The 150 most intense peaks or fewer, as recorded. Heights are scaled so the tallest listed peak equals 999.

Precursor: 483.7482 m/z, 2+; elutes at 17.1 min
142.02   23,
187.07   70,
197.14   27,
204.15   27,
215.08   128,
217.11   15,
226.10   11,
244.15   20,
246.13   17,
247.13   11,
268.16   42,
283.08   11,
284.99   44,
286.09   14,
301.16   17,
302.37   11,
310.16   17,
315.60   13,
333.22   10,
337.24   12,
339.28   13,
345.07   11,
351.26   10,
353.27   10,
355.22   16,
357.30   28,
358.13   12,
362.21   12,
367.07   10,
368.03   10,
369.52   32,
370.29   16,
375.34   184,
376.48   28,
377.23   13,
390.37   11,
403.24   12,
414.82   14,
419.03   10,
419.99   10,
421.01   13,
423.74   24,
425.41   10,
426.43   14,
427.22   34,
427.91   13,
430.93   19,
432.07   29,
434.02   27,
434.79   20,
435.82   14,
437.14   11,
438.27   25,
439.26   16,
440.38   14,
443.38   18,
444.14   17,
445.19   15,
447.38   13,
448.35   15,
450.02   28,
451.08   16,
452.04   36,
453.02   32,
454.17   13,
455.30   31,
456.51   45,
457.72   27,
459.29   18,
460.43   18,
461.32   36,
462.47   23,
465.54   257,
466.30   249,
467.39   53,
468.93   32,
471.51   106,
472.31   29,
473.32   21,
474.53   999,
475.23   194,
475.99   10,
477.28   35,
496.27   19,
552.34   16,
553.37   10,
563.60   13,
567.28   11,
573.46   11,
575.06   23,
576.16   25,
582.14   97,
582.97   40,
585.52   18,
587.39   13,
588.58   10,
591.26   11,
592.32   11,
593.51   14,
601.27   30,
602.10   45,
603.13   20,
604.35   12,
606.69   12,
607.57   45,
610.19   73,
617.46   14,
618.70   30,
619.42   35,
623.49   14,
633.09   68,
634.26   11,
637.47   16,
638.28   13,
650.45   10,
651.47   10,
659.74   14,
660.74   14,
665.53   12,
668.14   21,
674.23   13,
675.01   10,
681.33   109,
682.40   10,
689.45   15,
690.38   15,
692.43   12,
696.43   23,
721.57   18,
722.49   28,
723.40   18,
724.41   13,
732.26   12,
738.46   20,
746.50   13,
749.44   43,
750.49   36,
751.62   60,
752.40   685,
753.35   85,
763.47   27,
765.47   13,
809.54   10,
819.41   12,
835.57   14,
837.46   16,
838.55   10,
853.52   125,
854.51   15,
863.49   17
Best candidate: ITAANYEGK (99%)
PTMs: none | Mass error: +0.0 ppm | Explained intensity: 40% | Cleavages seen: 6 of 8 | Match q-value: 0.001
Fragment matches: precursor-H2O++ 474.53, y7 752.40, b2 215.08, y8 853.52, y6 681.33, b5 471.51, y7 iso1 753.35, b3-H2O 268.16, b4 357.30, b2-H2O 197.14, b7 763.47, y2 204.15, y8 iso1 854.51, y6 iso1 682.40

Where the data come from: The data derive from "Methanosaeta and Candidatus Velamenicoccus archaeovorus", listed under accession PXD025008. Sample conditions: run type: fraction series; organism: Methanosaeta and Candidatus Velamenicoccus archaeovorus (enrichment culture); material: cells; medium: methanogenic medium with limonene as carbon source; fraction: gel slice 10. The proteins had been digested by trypsin. Fragmentation by CID; spectra measured on LTQ Orbitrap Velos. Expect fragment mass errors of up to 0.5 m/z.